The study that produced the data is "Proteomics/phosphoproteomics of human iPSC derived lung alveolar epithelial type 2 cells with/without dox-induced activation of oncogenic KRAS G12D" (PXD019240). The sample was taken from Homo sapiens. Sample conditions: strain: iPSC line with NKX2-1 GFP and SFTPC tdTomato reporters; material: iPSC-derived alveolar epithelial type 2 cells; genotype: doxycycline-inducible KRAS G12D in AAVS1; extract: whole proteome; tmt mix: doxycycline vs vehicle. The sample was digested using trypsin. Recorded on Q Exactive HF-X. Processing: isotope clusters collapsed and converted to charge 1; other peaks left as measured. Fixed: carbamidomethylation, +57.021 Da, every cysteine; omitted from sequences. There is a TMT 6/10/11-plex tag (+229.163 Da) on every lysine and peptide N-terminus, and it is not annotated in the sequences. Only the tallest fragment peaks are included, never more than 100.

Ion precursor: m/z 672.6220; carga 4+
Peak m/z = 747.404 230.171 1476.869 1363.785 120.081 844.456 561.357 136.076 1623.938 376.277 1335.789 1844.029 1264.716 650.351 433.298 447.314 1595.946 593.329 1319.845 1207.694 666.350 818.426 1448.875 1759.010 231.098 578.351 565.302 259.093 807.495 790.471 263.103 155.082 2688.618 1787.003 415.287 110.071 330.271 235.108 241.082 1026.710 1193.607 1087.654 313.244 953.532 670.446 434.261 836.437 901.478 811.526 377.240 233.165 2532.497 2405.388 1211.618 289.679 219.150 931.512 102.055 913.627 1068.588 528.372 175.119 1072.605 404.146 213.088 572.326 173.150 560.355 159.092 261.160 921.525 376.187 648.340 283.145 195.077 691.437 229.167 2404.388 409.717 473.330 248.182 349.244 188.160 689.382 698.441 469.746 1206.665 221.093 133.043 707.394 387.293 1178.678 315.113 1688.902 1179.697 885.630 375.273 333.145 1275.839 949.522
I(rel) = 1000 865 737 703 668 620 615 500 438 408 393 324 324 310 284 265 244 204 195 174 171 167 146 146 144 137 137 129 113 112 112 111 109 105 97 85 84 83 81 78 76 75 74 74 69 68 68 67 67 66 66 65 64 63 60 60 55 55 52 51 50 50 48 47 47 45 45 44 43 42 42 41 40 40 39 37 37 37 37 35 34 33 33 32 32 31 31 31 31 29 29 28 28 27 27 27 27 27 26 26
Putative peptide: FGMTPSKGVLFYGPPGCGK
Conf.: very high
Close rivals: none
Modifications: only the fixed ones
Bond coverage: 16 of 18
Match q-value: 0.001
Protein: Transitional endoplasmic reticulum ATPase (VCP, P55072)
Protein positions: 506-524
Species: Homo sapiens
Measured neutral mass: 2686.459 Da
Fragment ions: {"y1": 376.277, "y2": 433.298, "y3": 593.329, "y4": 650.351, "y5": 747.404, "y6": 844.456, "y7": 901.478, "y9": 1211.618, "b1": 377.240, "b2": 434.261, "b3": 565.302, "b4": 666.350, "b7": 1207.694, "b8": 1264.716, "b9": 1363.785, "b10": 1476.869, "b11": 1623.938, "b12": 1787.003, "b13": 1844.029, "y2-H2O": 415.287, "b4-H2O": 648.340, "a1": 349.244, "a7": 1179.697, "a9": 1335.789, "a10": 1448.875, "a11": 1595.946, "a12": 1759.010, "internal-GP": 155.082, "internal-YG": 221.093, "internal-LF-CO": 233.165, "internal-LF": 261.160, "internal-PGC": 315.113, "internal-PSKGV": 698.441, "internal-PSKGVL": 811.526, "immonium F": 120.081, "immonium C(cam)": 133.043, "immonium Y": 136.076, "intact tag": 230.171}